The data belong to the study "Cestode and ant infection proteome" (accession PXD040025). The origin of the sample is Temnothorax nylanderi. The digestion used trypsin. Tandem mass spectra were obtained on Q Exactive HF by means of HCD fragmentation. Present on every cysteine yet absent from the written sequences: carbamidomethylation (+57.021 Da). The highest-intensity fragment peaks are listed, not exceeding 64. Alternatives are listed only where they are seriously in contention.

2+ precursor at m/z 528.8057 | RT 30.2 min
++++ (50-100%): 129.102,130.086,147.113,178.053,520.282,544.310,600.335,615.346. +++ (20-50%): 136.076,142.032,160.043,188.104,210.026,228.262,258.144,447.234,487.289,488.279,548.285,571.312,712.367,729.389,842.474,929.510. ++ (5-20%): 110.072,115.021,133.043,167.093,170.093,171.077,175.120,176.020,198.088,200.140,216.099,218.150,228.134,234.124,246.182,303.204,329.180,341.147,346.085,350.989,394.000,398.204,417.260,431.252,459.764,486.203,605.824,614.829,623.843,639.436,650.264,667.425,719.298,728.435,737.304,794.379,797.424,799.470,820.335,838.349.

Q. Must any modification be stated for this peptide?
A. No, none to report.

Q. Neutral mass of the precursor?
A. The m/z less the proton mass (1.00728), all multiplied by 2, is 1055.597 Da.

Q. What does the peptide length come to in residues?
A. 10 residues long.

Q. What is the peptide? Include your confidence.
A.
1. SGLAKPDQLK - near certain

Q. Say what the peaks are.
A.
y1-H2O	129.102
y1	147.113
y5	600.335
y1-NH3	130.086
b3	258.144
b9-NH3++	447.234
y7	799.470
y6	728.435
b8	797.424
b4	329.180

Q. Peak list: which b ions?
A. b3, b4 and b8.